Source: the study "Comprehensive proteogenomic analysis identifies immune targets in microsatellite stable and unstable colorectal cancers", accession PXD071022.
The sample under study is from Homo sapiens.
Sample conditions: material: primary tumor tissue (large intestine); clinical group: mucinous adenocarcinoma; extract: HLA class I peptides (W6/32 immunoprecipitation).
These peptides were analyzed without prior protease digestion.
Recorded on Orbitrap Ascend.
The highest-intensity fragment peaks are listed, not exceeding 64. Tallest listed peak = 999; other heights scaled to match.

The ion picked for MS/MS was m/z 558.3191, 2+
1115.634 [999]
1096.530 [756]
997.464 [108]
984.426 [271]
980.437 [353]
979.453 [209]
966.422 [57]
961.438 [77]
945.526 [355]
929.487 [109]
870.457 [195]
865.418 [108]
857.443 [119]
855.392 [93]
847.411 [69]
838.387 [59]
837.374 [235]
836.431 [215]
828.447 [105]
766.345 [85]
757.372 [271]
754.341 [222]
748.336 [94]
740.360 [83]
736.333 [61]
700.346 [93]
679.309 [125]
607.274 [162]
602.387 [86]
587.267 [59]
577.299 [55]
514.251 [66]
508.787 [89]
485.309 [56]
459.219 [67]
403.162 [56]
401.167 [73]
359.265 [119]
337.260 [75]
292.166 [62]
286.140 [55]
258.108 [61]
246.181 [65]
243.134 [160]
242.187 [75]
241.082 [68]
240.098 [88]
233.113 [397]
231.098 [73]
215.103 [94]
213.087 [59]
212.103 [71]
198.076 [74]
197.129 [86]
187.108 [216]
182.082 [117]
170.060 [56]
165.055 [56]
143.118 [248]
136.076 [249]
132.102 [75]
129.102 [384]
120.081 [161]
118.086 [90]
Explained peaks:
precursor 1115.634
y8 945.526
b7 757.372
a2 143.118
b8 870.457
y3 359.265
y1 118.086
y5 602.387
b4 401.167
b5 514.251
y2 246.181
b3 286.140
Leading candidate: GLDDIKDLKV
Chance of being right: 0.99
Modifications: none | Theoretical neutral mass: 1114.6234 Da | Precursor mass error: +0.2 ppm | Intensity explained: 27% | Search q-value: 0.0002 | Protein: Helicase MOV-10 (MOV10, Q9HCE1) | Neutral mass: 1114.624 Da
Probable second peptide in the scan: KEDAYFTEI [z=2] - y1 132.102, b5 607.274, b6 754.341, b7 855.392, b8 984.426